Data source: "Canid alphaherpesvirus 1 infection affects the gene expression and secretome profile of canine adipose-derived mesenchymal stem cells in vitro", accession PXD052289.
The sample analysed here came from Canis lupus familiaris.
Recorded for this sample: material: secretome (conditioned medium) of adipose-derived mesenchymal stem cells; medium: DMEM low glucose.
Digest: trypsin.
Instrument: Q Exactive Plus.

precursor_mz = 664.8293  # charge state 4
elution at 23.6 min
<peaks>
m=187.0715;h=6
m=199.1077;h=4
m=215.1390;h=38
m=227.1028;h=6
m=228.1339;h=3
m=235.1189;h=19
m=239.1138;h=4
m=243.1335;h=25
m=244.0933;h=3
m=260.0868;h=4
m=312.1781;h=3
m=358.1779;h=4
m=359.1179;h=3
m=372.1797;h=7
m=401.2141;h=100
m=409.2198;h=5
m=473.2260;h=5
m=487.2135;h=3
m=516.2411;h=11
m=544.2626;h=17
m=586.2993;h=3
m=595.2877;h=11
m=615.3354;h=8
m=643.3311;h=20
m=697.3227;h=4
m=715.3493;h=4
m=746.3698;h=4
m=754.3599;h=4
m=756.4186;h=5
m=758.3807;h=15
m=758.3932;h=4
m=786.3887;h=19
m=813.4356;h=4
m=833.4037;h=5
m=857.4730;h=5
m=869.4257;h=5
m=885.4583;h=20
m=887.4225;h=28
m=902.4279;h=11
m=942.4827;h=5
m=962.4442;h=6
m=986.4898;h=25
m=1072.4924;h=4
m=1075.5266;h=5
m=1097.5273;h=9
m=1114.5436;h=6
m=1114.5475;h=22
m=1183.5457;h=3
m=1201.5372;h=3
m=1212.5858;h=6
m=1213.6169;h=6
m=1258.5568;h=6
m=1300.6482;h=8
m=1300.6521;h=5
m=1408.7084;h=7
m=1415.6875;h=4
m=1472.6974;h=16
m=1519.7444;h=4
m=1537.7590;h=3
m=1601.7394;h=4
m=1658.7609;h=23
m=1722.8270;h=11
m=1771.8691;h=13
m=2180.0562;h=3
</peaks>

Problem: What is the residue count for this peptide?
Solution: 24 residues in total.

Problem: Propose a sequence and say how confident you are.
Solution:
1. IEPHHTAVLGEGDSVQVENKDPER - firm

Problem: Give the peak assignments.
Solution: 401.21 -> y3, 215.14 -> a2, 887.42 -> y7, 986.49 -> y8, 243.13 -> b2, 1658.76 -> y15, 1114.55 -> y9, 643.33 -> int(PHHTAV), 885.46 -> b8, 786.39 -> b7, 235.12 -> int(PH), 544.26 -> int(PHHTA), 1472.70 -> y13, 758.38 -> y6, 516.24 -> y4, 1097.53 -> y9-NH3, 1300.65 -> y11, 372.18 -> int(PHH), 1213.62 -> y10, 187.07 -> int(GE), 227.10 -> int(EP), 473.23 -> int(PHHT), 409.22 -> int(HTAV), 239.11 -> int(HT), 260.09 -> int(GDS), 1601.74 -> y14, 758.39 -> a7, 715.35 -> b6, 358.18 -> b6^2+, 1415.69 -> y12, 199.11 -> int(EP-CO), 228.13 -> int(VQ), 359.12 -> int(GEGD), 244.09 -> int(EN), 2180.06 -> y20, 487.21 -> int(ENKD)

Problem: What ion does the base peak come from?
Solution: The ion y3 accounts for m/z 401.2141: the last 3 residues (PER), charge 1+.

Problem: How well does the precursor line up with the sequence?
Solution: The mass error is -0.3 ppm, as the calculated m/z is 664.8295.

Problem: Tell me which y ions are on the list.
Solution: y3, y4, y6, y7, y8, y9, y10, y11, y12, y13, y14, y15 and y20.

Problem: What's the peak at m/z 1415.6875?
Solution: That peak, m/z 1415.6875, is y12: the last 12 residues (DSVQVENKDPER), charge 1+.